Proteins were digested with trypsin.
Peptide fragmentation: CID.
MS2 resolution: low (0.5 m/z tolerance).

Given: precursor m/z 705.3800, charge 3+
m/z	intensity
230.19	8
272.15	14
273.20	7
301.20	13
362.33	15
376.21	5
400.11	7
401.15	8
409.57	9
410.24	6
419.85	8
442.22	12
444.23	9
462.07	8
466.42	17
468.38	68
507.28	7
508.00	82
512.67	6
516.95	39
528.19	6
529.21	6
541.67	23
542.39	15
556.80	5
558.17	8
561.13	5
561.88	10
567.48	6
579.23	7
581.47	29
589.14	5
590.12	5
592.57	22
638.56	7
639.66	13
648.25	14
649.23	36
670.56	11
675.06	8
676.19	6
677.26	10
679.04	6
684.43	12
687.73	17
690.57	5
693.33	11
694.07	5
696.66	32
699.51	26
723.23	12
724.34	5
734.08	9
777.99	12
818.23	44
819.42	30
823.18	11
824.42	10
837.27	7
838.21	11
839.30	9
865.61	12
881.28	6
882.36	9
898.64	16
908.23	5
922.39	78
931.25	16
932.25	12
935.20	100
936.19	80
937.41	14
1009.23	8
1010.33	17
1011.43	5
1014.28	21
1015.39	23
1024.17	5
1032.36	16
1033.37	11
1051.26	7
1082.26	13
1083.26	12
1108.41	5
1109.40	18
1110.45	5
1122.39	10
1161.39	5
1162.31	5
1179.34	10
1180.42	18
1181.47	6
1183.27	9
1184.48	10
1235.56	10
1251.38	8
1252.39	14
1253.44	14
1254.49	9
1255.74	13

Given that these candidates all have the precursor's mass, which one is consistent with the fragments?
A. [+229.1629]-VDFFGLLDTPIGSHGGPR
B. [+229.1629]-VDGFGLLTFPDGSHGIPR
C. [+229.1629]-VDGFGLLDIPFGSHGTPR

Answer: B, [+229.1629]-VDGFGLLTFPDGSHGIPR. Matched b and y fragment ions: 4 for A, 24 for B and 11 for C.

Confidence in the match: 99%
Matched peaks: 272.15 = y(2); 442.22 = y(4); 444.23 = b(2); 468.38 = y(9)^2; 541.67 = y(10)^2; 561.13 = y(5)-H2O; 579.23 = y(5); 592.57 = y(11)^2; 638.56 = b(10)^2; 648.25 = b(4) or y(6)-H2O; 649.23 = y(12)^2; 696.66 = b(11)^2; 699.51 = precursor-H2O^3; 723.23 = y(7); 724.34 = y(7) 13C; 734.08 = y(14)^2; 818.23 = b(6); 819.42 = b(6) 13C; 838.21 = y(8); 865.61 = b(15)^2; 922.39 = b(16)^2; 931.25 = b(7); 932.25 = b(7) 13C; 935.20 = y(9); 1014.28 = b(8)-H2O; 1032.36 = b(8); 1033.37 = b(8) 13C; 1082.26 = y(10); 1083.26 = y(10) 13C; 1179.34 = b(9); 1183.27 = y(11)